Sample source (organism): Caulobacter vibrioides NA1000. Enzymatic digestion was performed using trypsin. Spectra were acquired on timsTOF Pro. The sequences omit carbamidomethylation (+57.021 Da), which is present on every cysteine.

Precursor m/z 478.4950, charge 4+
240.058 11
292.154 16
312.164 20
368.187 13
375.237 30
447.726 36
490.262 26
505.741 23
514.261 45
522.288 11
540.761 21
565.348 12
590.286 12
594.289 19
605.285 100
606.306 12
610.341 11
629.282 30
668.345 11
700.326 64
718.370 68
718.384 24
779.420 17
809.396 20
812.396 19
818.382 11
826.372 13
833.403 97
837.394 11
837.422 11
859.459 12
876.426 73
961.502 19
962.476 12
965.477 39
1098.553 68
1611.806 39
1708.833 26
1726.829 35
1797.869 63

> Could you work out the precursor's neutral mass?
The calculation (m/z − 1.00728) × 4 returns 1909.951 Da.

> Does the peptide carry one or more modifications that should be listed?
Negative.

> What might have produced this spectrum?
LADLREDHKDLDDSIR
Confidence in the match: 99%

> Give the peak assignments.
375.24 y3, 490.26 y4, 514.26 DLRE internal, 605.29 y5, 718.37 y6, 812.40 b14^2+, 833.40 y7, 961.50 y8, 1098.55 y9, 1611.81 y13, 1708.83 y14-H2O, 1726.83 y14, 1797.87 y15

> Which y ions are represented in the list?
y3, y4, y5, y6, y7, y8, y9, y13, y14 and y15.

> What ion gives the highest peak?
The peak at m/z 605.285 is assigned to y5, which represents the last 5 residues (DDSIR), charge 1+.

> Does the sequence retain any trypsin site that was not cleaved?
2 skipped, after R5 and K9.